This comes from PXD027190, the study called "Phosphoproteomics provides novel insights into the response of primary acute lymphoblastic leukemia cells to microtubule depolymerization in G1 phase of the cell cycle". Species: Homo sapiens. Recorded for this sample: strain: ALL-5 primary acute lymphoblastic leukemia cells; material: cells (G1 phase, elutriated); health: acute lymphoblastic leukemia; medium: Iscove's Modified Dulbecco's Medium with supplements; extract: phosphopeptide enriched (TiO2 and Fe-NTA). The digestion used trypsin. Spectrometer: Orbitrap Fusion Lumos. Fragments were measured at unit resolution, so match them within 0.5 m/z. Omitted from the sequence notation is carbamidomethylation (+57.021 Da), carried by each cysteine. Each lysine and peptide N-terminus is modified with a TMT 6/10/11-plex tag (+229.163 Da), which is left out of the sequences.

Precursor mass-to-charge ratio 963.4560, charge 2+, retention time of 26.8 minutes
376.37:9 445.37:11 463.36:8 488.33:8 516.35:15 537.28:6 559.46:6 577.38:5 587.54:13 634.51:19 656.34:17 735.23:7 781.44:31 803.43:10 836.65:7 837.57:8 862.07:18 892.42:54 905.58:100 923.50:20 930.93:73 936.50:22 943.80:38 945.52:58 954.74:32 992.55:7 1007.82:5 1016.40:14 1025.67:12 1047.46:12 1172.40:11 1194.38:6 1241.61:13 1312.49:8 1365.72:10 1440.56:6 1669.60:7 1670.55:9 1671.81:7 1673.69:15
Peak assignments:
mz,ion
376.37,y1+
445.37,b3+
463.36,y2+
488.33,a4+
516.35,b4+
577.38,y3+
587.54,b5+
634.51,y4+
656.34,b6-H3PO4+
781.44,y5+
803.43,b7-H3PO4+
954.74,precursor-H2O++
1007.82,y7-H2O+
1016.40,b8+
1025.67,y7+
1047.46,b9-H3PO4+
1172.40,y8+
1241.61,y9-H3PO4+
1312.49,y10-H3PO4+
1365.72,b12-H3PO4+
1440.56,y12-H3PO4+
Candidate: GTGAAS(+79.97)FDEFGNSK (prob. 99%)
Chemical formula: C75[13C]8H127N18[15N]2O30P; Calculated monoisotopic mass: 1924.8974 Da; Intensity explained: 37%; Source protein: Transcription initiation factor IIB (GTF2B, Q00403); Taxon: Homo sapiens; Neutral mass: 1924.897 Da; Order taken from the database: G1-G3